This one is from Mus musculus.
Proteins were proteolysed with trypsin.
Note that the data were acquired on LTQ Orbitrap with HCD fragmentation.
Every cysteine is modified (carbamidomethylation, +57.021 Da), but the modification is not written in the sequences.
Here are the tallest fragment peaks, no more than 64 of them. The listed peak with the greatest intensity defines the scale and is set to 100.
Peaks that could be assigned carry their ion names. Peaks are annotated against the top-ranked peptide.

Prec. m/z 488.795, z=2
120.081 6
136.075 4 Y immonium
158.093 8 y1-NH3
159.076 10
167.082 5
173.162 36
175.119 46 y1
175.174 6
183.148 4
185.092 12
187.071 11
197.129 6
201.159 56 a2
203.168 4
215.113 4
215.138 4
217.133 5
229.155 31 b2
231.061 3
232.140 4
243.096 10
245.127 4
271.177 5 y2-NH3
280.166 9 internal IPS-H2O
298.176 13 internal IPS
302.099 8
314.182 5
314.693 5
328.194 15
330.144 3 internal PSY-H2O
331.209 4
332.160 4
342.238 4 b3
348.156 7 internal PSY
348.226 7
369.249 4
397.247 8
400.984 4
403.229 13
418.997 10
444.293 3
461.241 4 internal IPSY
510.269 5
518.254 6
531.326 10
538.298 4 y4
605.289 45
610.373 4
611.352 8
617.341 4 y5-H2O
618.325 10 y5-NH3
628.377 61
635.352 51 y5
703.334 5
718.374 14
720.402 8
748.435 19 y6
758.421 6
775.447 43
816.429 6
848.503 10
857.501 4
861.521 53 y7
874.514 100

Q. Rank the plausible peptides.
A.
1. [Dimethyl]-SLIPSYIR | probable, 90%

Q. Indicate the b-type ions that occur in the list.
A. b2 and b3.

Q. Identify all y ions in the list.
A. y1, y4, y5, y6 and y7.